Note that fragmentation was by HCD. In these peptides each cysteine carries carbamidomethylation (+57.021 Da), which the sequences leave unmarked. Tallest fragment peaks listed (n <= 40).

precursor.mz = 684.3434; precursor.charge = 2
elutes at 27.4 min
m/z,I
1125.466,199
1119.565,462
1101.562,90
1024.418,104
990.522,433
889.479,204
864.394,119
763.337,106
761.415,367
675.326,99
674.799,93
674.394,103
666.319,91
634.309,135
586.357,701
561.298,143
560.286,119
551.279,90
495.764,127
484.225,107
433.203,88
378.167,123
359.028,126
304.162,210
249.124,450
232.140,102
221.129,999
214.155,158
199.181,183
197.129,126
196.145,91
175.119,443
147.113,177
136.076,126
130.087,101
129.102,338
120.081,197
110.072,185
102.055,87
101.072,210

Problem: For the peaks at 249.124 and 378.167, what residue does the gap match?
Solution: It works out to 129.043, which fits glutamate (E) (residue mass 129.043).

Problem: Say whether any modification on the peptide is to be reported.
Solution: No, none.

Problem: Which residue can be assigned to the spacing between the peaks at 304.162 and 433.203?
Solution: Gap: 129.041 | Match: glutamate (E) | Residue mass: 129.043

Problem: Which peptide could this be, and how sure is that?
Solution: TFETQSLKEER
Certainty: 0.99

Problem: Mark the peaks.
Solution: 175.119 = y1 | 304.162 = y2 | 433.203 = y3 | 561.298 = y4 | 761.415 = y6 | 889.479 = y7 | 990.522 = y8 | 495.764 = y8++ | 1119.565 = y9 | 560.286 = y9++ | 249.124 = b2 | 378.167 = b3 | 1101.562 = y9-H2O | 551.279 = y9-H2O++ | 221.129 = a2 | 101.072 = Q immonium | 102.055 = E immonium | 120.081 = F immonium

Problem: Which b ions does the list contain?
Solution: b2 and b3.

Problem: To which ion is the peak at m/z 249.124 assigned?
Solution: m/z 249.124, ion b2, the first 2 residues (TF), charge 1+.